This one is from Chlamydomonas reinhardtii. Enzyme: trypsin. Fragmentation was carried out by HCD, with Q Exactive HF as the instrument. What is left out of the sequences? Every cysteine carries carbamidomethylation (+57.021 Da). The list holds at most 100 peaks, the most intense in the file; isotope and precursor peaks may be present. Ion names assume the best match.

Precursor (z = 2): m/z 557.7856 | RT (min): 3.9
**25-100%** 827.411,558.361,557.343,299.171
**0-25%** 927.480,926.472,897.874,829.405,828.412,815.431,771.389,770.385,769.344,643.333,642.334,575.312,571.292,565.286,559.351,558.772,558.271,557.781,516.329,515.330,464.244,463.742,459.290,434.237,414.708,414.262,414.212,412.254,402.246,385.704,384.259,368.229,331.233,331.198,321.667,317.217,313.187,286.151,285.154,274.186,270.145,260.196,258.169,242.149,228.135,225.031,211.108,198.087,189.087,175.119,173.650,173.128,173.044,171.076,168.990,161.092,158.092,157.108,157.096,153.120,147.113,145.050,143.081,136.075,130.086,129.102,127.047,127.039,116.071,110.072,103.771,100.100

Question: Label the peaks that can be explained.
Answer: 110.072 is imm. H, 157.108 is y1-H2O+, 158.092 is y1-NH3+, 161.092 is a2+, 171.076 is b2-H2O+, 175.119 is y1+, 189.087 is b2+, 270.145 is b3-H2O+, 285.154 is internal VGGA, 321.667 is y6++, 385.704 is y8++, 414.212 is y9++, 434.237 is y4+, 463.742 is y10++, 464.244 is y10++ iso1, 557.781 is parent++, 571.292 is y5+, 642.334 is y6+, 643.333 is y6+ iso1, 770.385 is y8+, 771.389 is y8+ iso1, 827.411 is y9+, 828.412 is y9+ iso1, 926.472 is y10+, 927.480 is y10+ iso1

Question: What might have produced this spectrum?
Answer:
1. STVGGAAHASTR (almost certain, 99%)

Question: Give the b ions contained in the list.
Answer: b2.